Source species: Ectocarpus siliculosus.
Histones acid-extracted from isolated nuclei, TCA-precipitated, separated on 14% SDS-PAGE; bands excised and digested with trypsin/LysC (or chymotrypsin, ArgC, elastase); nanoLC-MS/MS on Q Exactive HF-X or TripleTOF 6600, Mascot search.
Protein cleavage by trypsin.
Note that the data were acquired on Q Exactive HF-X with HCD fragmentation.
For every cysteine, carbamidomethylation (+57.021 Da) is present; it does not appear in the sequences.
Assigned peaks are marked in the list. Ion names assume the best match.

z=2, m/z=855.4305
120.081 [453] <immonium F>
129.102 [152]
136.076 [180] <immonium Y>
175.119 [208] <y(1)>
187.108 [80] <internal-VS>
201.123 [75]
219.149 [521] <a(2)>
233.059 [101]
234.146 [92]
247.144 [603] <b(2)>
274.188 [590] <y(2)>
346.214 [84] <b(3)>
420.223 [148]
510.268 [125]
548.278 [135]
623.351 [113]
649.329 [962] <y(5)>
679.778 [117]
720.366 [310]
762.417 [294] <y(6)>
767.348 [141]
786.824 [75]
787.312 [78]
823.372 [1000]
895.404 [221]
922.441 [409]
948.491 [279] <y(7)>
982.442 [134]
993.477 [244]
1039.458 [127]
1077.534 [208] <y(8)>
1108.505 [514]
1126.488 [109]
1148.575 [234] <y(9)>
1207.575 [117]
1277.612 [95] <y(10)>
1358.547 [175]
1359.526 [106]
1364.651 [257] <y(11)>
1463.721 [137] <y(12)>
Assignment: FVVSEAEWLPYDVR
Match probability: 0.99
Other contenders: nothing close
Formula: C81H116N18O23
Precursor error: +0.2 ppm
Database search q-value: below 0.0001
Source protein: Prokaryotic-type class I peptide chain release factors domain-containing protein (Esi_0010_0112, D8LC14)
Position in protein: 148-161
Protein's organism: Ectocarpus siliculosus